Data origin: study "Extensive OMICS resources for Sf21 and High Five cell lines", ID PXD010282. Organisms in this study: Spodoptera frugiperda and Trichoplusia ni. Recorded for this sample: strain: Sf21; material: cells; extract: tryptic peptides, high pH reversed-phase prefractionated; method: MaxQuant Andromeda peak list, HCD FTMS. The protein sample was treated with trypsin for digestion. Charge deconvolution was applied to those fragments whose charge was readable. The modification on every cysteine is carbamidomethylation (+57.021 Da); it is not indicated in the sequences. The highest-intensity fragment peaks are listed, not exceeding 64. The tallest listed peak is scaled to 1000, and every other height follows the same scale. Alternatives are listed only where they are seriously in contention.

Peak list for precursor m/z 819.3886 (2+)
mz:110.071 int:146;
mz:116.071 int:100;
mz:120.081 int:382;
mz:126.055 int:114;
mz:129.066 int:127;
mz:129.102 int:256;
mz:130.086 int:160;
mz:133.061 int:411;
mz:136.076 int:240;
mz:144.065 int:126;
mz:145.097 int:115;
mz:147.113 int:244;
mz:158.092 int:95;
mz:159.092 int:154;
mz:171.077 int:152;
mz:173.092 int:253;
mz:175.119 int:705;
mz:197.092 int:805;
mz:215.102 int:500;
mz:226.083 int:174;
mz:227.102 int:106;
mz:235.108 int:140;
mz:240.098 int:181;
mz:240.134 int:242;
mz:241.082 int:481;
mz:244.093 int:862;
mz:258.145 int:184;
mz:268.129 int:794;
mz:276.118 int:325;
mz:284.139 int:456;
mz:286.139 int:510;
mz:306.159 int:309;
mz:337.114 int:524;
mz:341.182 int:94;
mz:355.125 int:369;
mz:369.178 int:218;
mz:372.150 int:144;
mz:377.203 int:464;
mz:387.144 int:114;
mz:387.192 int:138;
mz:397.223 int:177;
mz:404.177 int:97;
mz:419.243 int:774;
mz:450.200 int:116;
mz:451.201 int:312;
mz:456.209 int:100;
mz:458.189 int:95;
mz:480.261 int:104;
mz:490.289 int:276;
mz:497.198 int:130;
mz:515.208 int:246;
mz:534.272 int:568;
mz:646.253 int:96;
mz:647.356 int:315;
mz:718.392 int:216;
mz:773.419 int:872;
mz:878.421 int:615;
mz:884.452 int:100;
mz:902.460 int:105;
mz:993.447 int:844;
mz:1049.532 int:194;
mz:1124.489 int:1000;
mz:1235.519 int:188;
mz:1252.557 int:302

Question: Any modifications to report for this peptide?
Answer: Yes, list acetylation on the N-terminus.

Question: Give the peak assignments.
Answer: 147.113 -> y1; 377.203 -> y3; 490.289 -> y4; 773.419 -> y6; 902.460 -> y7; 1049.532 -> y8; 215.102 -> b2; 286.139 -> b3; 129.102 -> y1-H2O; 130.086 -> y1-NH3; 884.452 -> y7-H2O; 197.092 -> b2-H2O; 268.129 -> b3-H2O; 369.178 -> b4-H2O; 456.209 -> b5-H2O; 258.145 -> a3; 397.223 -> int(PWL); 120.081 -> imm. F; 159.092 -> imm. W

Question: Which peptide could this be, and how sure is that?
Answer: (+42.01)-ATATSDFEPWLTEK
Est. probability: 99%

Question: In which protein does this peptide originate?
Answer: Coiled-coil domain-containing protein 43 (SFRICE_008083, A0A2H1WGR3, Spodoptera frugiperda), residues 2 to 15 (shared; other genes: 1).

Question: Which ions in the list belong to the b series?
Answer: b2 and b3.

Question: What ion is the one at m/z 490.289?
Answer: The peak at m/z 490.289 is the ion y4, which here means the last 4 residues (LTEK), charge 1+.

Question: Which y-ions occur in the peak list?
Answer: y1, y3, y4, y6, y7 and y8.